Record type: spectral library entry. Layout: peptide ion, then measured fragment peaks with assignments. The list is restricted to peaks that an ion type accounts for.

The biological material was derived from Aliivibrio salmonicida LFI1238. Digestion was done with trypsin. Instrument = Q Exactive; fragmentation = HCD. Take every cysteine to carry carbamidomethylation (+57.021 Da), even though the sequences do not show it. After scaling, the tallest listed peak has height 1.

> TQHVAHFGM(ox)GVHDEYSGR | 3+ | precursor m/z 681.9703
[367.1717, 1.000] b3
[726.3037, 0.642] y6
[432.1855, 0.632] y7++
[863.3630, 0.620] y7
[611.2777, 0.590] y5
[209.1395, 0.557] HV-CO internal
[789.8395, 0.508] y14++
[237.1343, 0.479] HV internal
[209.1031, 0.455] AH internal
[605.6055, 0.424] y16+++
[758.3420, 0.404] y14-CH4SO++ iso1
[230.1133, 0.347] b2
[1159.5128, 0.342] y11-CH4SO
[757.8405, 0.341] y14-CH4SO++
[660.6401, 0.322] p-CH4SO+++
[754.3206, 0.295] y13++
[653.7931, 0.294] y12-CH4SO++
[722.3217, 0.287] y13-CH4SO++
[908.4042, 0.275] y16++ iso1
[308.1717, 0.275] HVA internal
[482.2357, 0.271] y4
[1306.5823, 0.266] y12-CH4SO
[685.7909, 0.264] y12++
[466.2401, 0.264] b4
[807.8752, 0.255] y15-CH4SO++ iso1
[839.8766, 0.232] y15++ iso1
[349.1610, 0.217] b3-H2O
[875.9044, 0.211] y16-CH4SO++
[175.1189, 0.206] y1
[839.3755, 0.201] y15++
[1019.4520, 0.180] y9
[356.1712, 0.178] AHF internal
[907.9006, 0.155] y16++
[807.3748, 0.146] y15-CH4SO++
[285.1340, 0.132] HF internal
[253.0926, 0.119] HD internal
[1223.5120, 0.119] y11
[1370.5776, 0.111] y12
[225.0981, 0.110] HD-CO internal
[319.1723, 0.110] y3
[257.1391, 0.109] HF-CO internal
[537.2784, 0.108] b5
Estimated probability: 0.90